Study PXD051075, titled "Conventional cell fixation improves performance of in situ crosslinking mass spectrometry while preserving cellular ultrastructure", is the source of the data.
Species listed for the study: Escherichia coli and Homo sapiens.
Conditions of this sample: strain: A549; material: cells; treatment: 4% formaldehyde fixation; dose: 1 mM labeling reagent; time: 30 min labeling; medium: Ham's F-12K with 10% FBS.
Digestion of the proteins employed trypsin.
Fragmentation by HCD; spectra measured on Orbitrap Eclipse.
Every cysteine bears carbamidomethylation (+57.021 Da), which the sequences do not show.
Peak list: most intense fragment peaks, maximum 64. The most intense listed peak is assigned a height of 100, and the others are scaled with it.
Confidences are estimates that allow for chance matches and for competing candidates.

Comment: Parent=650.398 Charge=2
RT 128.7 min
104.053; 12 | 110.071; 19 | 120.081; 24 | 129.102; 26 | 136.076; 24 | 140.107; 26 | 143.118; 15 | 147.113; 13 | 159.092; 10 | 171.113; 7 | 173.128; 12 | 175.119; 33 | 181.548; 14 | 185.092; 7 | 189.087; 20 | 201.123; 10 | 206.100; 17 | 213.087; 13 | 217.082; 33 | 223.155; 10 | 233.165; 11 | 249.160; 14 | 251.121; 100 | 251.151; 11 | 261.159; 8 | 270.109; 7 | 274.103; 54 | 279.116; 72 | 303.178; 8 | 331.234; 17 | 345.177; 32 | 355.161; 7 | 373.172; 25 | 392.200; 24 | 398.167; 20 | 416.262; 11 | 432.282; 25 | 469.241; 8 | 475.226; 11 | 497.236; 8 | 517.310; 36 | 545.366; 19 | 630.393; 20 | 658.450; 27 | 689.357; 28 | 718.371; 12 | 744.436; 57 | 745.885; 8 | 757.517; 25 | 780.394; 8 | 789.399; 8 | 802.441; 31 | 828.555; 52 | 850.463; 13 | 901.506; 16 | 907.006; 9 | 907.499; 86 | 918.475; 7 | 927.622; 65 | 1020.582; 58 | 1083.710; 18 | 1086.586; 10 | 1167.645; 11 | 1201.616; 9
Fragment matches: [(147.113, "y1 +K"), (331.234, "y2 +K[Propionyl]"), (432.282, "y3 +T"), (545.366, "y4 +L"), (658.450, "y5 +L"), (757.517, "y6 +V"), (828.555, "y7 +A"), (927.622, "y8 +V"), (1083.710, "y10 +GV"), (217.082, "b2 +SE"), (274.103, "b3 +G"), (373.172, "b4 +V"), (129.102, "y1-H2O"), (355.161, "b4-H2O"), (189.087, "a2"), (345.177, "a4")]
Proposed sequence: SEGVVAVLLTK[Propionyl]K, probability 0.90
Calculated mass: 1298.7810 Da
Backbone bonds with an ion: 10 of 11
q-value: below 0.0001
Protein match: Fatty acid synthase (FASN, P49327)
Protein positions: 225-236
Species: Homo sapiens
Order not shown by the fragments: S1-E2